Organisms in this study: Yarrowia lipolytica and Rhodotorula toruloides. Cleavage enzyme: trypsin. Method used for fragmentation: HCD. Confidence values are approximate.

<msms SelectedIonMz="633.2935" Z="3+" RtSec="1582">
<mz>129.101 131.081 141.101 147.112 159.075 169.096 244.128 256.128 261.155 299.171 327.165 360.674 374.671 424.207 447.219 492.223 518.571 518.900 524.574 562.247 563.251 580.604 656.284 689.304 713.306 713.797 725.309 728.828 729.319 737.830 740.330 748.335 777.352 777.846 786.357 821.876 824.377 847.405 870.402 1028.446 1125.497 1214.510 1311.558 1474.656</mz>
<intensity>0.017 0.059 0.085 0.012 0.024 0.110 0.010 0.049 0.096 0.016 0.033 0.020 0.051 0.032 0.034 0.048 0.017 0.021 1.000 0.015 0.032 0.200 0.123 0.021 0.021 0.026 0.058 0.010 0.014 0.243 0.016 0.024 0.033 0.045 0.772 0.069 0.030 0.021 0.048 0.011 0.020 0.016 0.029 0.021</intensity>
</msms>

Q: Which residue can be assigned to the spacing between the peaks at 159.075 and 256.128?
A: gap=97.053; residue=proline (P); residue mass=97.053

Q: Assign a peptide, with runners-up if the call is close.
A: SAPAPPGSTNGHVYDADNK - very high, 99%

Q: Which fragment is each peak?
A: {"y1+": 147.112, "y2+": 261.155, "y2++": 131.081, "y4+": 447.219, "y5+": 562.247, "y6+": 725.309, "y7+": 824.377, "y13++": 689.304, "y14+": 1474.656, "y14++": 737.830, "y15++": 786.357, "y16++": 821.876, "y17++": 870.402, "y17+++": 580.604, "b2+": 159.075, "b3+": 256.128, "b4+": 327.165, "y1-H2O+": 129.101, "y2-NH3+": 244.128, "y14-H2O++": 728.828, "y14-NH3++": 729.319, "y15-H2O++": 777.352, "y15-NH3++": 777.846, "a4+": 299.171, "AP-CO internal": 141.101, "AP internal": 169.096}